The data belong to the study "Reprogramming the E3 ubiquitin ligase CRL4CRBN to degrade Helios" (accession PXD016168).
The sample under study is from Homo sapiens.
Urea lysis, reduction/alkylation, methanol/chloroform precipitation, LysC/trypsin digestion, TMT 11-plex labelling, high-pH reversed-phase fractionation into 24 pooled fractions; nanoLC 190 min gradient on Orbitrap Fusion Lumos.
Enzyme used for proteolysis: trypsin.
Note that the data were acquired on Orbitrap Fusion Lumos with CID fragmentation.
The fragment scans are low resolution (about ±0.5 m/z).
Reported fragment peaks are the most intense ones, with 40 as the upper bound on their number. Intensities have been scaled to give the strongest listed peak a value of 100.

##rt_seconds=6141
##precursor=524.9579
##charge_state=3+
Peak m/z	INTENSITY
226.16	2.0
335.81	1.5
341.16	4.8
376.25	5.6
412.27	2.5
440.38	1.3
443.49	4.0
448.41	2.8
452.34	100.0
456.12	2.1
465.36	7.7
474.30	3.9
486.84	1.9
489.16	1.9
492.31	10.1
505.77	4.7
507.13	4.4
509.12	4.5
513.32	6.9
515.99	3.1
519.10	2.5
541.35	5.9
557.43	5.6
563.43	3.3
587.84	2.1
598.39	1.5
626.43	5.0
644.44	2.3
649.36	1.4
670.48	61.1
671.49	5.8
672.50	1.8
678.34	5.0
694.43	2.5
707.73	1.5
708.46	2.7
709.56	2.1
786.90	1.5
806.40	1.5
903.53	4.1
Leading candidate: (tmt)-VDLLPQDAPGYR, near certain, 99%
Modified residues: a TMT 6/10/11-plex tag on the N-terminus | Formula: C68[13C]4H114N17[15N]O21 | Calculated mass: 1571.8510 Da | Precursor error: +0.5 ppm | Matched intensity: 72% | From protein: Nitric oxide-associated protein 1 (NOA1, Q8NC60) | Taxon: Homo sapiens
Assigned peaks:
y4: 492.31
y5: 563.43
y6: 678.34
y7: 806.40
y8: 903.53
y8 2+: 452.34
b3: 557.43
b4: 670.48
b6 2+: 448.41
b7 2+: 505.77
b8 2+: 541.35
y4-H2O: 474.30
b4 isotope: 671.49